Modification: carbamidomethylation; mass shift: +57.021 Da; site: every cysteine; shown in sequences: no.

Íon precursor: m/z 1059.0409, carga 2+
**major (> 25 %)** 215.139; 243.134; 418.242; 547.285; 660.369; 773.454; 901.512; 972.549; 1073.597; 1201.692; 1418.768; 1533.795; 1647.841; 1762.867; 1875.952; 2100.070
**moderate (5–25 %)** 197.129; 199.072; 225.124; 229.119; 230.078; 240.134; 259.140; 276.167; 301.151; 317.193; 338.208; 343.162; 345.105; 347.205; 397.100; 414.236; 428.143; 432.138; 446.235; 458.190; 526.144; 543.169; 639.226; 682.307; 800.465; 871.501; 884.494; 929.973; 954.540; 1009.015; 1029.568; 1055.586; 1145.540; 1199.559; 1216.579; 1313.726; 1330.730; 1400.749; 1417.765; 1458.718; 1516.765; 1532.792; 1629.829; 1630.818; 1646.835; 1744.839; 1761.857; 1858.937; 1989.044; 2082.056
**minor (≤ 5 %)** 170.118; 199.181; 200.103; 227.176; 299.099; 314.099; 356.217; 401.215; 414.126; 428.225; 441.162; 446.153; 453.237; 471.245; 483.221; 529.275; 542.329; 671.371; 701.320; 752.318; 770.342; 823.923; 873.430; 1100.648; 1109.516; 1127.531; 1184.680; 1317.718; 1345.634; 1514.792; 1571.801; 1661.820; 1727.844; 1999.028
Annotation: 276.167 [y2], 347.205 [y3], 418.242 [y4], 547.285 [y5], 660.369 [y6], 773.454 [y7], 901.512 [y8], 972.549 [y9], 1073.597 [y10], 1201.692 [y11], 1330.730 [y12], 1417.765 [y13], 1532.792 [y14], 1646.835 [y15], 823.923 [y15++], 1761.857 [y16], 243.134 [b2], 356.217 [b3], 471.245 [b4], 1145.540 [b10], 1216.579 [b11], 259.140 [y2-NH3], 401.215 [y4-NH3], 529.275 [y5-H2O], 954.540 [y9-H2O], 1055.586 [y10-H2O], 1400.749 [y13-NH3], 1514.792 [y14-H2O], 1744.839 [y16-NH3], 225.124 [b2-H2O], 338.208 [b3-H2O], 453.237 [b4-H2O], 682.307 [b6-H2O], 1127.531 [b10-H2O], 215.139 [a2], 199.181 [IL-CO internal], 200.103 [AQ internal], 227.176 [IL internal], 229.119 [LD internal], 230.078 [DN internal], 301.151 [TAQ internal], 343.162 [LDN internal], 345.105 [DND internal], 414.236 [TAQI internal], 428.225 [EAAR internal], 432.138 [DNDS internal], 446.153 [NDSE internal], 458.190 [LDND internal]
Possible peptides:
1. EILDNDSEKTAQIIEAART [99%]
Modifications: none; Backbone bonds with an ion: 16 of 18; Peptide ends: one end was not made by the enzyme; Order taken from the database: E1-I2, R18-T19

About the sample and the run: The sample was sourced from Caenorhabditis elegans. The sample: strain: syp-4::ha(ie29); gfp::cosa-1(meIs8); genotype: HA-tagged SYP-4, GFP-tagged COSA-1; material: meiotic nuclei from germline; time: young adult (48 hours after L1); medium: peptone-enriched nematode growth medium with E. coli OP50; treatment: bait: anti-HA antibody (SYP-4::HA); extract: anti-HA immunoprecipitation, in-gel digestion. enzyme=chymotrypsin.